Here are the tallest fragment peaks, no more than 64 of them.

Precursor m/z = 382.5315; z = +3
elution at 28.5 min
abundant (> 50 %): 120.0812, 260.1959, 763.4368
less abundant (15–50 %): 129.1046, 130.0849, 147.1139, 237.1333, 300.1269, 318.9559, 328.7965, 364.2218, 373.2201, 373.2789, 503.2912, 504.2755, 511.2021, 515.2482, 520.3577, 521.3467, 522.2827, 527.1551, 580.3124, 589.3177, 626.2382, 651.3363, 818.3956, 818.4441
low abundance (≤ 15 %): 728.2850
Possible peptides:
* VHC[Carbamidomethyl]NDFLIK (99%)
Molecular formula: C51H80N14O14S
Theoretical neutral mass: 1144.5699 Da
Precursor error: +2.4 ppm
Intensity explained: 42%
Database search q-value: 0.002
Measured neutral mass: 1144.573 Da
Assigned peaks: 120.0812 -> immonium F, 260.1959 -> y2+, 626.2382 -> b5+, 147.1139 -> y1+, 237.1333 -> b2+, 373.2789 -> y3+, 520.3577 -> y4+, 130.0849 -> y1-NH3+, 511.2021 -> b4+, 515.2482 -> y8-NH3++

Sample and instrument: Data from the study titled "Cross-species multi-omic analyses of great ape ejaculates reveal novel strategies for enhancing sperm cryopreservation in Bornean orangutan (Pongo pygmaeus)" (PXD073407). The study covers Pan troglodytes and Pongo pygmaeus. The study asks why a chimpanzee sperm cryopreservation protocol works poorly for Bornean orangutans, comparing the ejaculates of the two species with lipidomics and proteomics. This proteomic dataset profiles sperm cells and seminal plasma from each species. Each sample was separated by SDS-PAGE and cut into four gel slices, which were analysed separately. The sample: material: sperm cells. enzyme=trypsin. The data come from Orbitrap Fusion.